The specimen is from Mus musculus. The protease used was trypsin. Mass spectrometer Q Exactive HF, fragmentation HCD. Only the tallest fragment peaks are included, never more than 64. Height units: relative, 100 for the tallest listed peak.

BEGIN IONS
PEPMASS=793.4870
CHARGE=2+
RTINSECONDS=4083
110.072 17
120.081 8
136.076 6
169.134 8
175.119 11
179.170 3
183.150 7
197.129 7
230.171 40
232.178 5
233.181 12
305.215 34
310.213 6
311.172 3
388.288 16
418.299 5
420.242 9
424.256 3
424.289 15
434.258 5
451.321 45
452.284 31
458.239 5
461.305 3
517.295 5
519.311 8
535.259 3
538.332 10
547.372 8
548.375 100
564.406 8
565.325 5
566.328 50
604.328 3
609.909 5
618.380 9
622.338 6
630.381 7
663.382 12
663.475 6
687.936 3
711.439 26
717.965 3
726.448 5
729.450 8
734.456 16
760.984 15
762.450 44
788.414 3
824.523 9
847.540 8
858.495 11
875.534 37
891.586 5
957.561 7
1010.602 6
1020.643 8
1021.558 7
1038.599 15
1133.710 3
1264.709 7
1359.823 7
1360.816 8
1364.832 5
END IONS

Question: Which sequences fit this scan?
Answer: (tmtpro)-FNPVLYPK(tmtpro)
Probability correct: 99%

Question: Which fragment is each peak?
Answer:
- 451.321: y1 +K(tmtpro)
- 548.375: y2 +P
- 711.439: y3 +Y
- 824.523: y4 +L
- 1020.643: y6 +PV
- 452.284: b1 +(tmtpro)-F
- 566.328: b2 +N
- 663.382: b3 +P
- 762.450: b4 +V
- 875.534: b5 +L
- 1038.599: b6 +Y
- 424.289: a1
- 538.332: a2
- 734.456: a4
- 847.540: a5
- 1010.602: a6
- 169.134: PV-CO internal
- 197.129: PV internal
- 310.213: PVL internal
- 311.172: NPV internal
- 424.256: NPVL internal
- 120.081: Imm-F
- 136.076: Imm-Y
- 305.215: tag ion

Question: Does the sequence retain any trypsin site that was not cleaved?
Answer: The peptide contains none.

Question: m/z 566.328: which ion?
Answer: m/z 566.328 is due to b2, that is, the first 2 residues (FN), charge 1+.